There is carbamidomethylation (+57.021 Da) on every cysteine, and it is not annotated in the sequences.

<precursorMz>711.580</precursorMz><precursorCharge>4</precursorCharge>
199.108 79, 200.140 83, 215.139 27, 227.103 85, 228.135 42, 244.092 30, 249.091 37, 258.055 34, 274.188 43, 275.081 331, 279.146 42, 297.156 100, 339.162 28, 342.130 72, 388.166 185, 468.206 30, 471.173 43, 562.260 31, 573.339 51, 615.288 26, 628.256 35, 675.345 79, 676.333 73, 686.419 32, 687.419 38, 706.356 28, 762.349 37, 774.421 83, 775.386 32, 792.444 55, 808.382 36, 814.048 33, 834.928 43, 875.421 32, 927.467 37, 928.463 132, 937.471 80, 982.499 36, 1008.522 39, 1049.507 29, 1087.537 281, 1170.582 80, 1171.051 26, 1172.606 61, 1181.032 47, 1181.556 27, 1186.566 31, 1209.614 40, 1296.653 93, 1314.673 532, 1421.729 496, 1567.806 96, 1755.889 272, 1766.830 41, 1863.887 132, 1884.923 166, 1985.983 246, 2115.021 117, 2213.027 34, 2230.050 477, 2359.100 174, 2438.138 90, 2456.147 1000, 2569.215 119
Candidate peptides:
* NCLPEDETESTGVRPNHDQTFQLR [99%]
PTMs: only the fixed ones
Chemical formula: C117H183N37O44S
Explained intensity: 55%
Bond coverage: 12 of 23
Protein's organism: Danio rerio
Neutral mass: 2842.291 Da
Order not fixed by the main ion series: N1-C2, G12-V13, R14-D18, Q19-R24
Peaks accounted for:
2456.15  y21
2230.05  y19
275.08  b2
1755.89  y15
1985.98  y17
388.17  b3
2359.10  y20
1884.92  y16
2569.22  y22
2115.02  y18
1567.81  y13
2438.14  y21-H2O
227.10  internal PE
774.42  y6-H2O
199.11  internal PE-CO
342.13  internal PED
792.44  y6
834.93  y14²⁺
471.17  internal PEDE
258.06  b2-NH3
2213.03  y19-NH3
244.09  internal DQ
1049.51  y18-NH3²⁺
706.36  y11²⁺
1171.05  y20-H2O²⁺

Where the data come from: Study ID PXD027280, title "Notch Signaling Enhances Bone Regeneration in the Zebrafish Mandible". The material is from Danio rerio. Sample details: material: regenerating mandible tissue. Peptides were generated by digestion with trypsin. These spectra were measured on Q Exactive HF. Multiply charged fragments may be listed at their singly charged m/z, since the data were charge-deconvoluted.